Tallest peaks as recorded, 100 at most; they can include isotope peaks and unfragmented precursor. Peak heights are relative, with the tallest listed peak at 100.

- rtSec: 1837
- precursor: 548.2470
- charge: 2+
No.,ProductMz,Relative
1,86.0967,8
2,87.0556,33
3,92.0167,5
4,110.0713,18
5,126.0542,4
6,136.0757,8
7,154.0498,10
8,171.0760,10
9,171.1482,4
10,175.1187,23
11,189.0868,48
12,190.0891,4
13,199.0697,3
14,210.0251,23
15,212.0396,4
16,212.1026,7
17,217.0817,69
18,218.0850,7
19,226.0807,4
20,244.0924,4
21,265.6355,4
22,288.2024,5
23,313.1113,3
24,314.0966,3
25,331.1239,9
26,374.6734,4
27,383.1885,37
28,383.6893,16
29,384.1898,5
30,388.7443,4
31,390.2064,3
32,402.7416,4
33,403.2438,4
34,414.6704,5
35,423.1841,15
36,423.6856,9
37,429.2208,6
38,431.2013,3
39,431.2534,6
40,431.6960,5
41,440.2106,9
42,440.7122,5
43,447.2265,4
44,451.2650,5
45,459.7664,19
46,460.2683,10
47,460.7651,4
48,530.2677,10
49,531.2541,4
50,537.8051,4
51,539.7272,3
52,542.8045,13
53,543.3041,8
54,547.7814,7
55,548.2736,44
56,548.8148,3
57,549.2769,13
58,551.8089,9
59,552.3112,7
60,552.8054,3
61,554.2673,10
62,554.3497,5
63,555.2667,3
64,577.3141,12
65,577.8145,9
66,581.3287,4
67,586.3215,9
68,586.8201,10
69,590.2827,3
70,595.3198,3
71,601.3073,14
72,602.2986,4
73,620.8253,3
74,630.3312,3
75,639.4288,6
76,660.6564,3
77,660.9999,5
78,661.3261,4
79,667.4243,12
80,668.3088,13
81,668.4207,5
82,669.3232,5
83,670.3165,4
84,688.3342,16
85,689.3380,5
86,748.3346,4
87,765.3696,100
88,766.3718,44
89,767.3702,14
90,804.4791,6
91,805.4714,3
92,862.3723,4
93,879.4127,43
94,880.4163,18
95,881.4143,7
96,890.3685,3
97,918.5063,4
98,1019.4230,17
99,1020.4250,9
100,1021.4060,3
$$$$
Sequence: SENPNCYIR
Estimated confidence: almost certain, 99%
Could also be: none
Error: -1.9 ppm
From protein: Ribulose bisphosphate carboxylase small subunit (cbbS, P54206)
Protein's organism: Synechocystis sp.
Order taken from the database: S1-E2, P4-C6
Assignments: y6 at 765.37, b2 at 217.08, a2 at 189.09, y6 isotope at 766.37, y7 at 879.41, y6²⁺ at 383.19, imm. N at 87.06, y1 at 175.12, y7 isotope at 880.42, y6²⁺ isotope at 383.69, y6 2nd isotope at 767.37, y7²⁺ at 440.21, b3 at 331.12, imm. Y at 136.08, imm. L/I at 86.10, y7 2nd isotope at 881.41, b2 isotope at 218.09, internal NP at 212.10, y3 at 451.27, y7²⁺ isotope at 440.71, y7-NH3²⁺ at 431.70, y2 at 288.20, y6²⁺ 2nd isotope at 384.19, internal EN at 244.09, y6-NH3²⁺ at 374.67, a2 isotope at 190.09, internal EN-H2O at 226.08, b3-H2O at 313.11, b2-H2O at 199.07, b3-NH3 at 314.10

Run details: The sample was prepared from Synechocystis sp. PCC 6803 substr. GT-S. Conditions of this sample: treatment: BS3 chemical cross-linking. The sample was digested using trypsin. Data acquired on Q Exactive HF.